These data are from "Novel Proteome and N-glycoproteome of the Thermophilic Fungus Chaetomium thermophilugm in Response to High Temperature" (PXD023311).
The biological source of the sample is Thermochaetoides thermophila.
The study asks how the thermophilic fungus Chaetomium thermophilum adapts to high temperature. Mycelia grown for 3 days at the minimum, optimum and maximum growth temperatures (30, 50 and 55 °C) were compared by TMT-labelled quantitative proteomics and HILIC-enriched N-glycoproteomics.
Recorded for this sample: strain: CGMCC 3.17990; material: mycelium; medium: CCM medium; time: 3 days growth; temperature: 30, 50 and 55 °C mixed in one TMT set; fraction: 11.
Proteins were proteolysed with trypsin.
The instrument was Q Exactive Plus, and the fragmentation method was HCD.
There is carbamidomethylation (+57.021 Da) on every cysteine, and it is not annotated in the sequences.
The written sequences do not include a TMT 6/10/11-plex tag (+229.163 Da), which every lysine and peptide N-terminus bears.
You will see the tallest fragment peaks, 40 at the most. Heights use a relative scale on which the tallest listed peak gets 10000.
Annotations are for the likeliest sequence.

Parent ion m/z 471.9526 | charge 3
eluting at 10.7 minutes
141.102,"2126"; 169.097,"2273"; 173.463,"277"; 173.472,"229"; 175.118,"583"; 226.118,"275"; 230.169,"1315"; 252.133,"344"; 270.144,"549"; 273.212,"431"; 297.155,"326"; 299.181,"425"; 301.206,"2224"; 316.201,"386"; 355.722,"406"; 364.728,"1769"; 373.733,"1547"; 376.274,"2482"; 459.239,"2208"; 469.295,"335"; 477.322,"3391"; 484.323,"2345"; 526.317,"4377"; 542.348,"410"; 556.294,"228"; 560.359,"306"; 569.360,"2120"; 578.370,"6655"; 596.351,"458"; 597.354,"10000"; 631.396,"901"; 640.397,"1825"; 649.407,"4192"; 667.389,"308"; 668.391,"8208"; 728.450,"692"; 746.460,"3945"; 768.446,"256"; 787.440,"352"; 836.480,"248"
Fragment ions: {"y1 +K": 376.274, "y2 +T": 477.322, "y3 +T": 578.370, "y4 +A": 649.407, "y5 +P": 746.460, "y5²⁺": 373.733, "b1 +A": 301.206, "b3 +PA": 469.295, "b4 +G": 526.317, "b5 +A": 597.354, "b6 +A": 668.391, "b8 +PA": 836.480, "y3-H2O": 560.359, "y4-H2O": 631.396, "y4-H2O²⁺": 316.201, "y5-H2O": 728.450, "y5-H2O²⁺": 364.728, "a1": 273.212, "a5": 569.360, "a6": 640.397, "int. PA-CO": 141.102, "int. PA": 169.097, "int. PAG": 226.118, "int. PAT-H2O": 252.133, "int. PAT": 270.144, "int. PAGA": 297.155, "whole tag": 230.169}
ID: APAGAAPATTK (0.99)
Modifications: only the fixed ones; Elemental formula: C57[13C]8H110N14[15N]2O18; Theoretical neutral mass: 1412.8393 Da; Share of listed intensity explained: 88%; Bond coverage: 9 of 10; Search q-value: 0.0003; From protein: Arginase (CTHT_0049080, G0SB67); Location: 10-20; Observed mass: 1412.836 Da; Residues the ladder does not order: P2-A3